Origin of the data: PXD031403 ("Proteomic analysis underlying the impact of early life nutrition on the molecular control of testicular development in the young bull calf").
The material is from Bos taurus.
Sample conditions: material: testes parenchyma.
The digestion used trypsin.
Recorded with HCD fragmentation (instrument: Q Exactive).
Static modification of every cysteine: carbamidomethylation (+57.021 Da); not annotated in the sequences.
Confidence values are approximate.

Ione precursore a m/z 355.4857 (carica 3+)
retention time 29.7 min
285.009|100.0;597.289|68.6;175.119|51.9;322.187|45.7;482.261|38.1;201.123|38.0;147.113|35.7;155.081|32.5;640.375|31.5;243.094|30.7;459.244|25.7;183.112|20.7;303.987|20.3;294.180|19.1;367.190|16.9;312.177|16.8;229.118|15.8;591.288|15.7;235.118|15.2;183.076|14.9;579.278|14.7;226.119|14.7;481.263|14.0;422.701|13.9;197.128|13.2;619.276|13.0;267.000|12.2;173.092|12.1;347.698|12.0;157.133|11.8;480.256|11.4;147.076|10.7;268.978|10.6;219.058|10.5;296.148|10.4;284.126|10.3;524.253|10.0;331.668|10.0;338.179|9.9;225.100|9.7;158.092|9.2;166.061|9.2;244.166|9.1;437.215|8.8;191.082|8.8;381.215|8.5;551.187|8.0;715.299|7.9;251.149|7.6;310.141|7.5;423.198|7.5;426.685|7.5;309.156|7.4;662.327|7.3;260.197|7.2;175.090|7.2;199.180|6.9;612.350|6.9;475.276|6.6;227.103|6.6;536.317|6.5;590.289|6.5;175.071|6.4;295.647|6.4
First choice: DPHYDDFR (confidence 90%)
Modifications: none
Chemical formula: C47H61N13O16
Calculated monoisotopic mass: 1063.4359 Da
Precursor mass error: -0.6 ppm
Bond coverage: 5 of 7
Protein: Lipolysis stimulated lipoprotein receptor (LSR, A0A3Q1MSQ4)
Position in protein: 541-548
Precursor neutral mass: 1063.435 Da
Residues the ladder does not order: D1-P2, Y4-D5
Fragment assignments: 158.092 is y1-NH3 | 175.119 is y1 | 322.187 is y2 | 426.685 is y6^2 | 437.215 is y3 | 715.299 is y5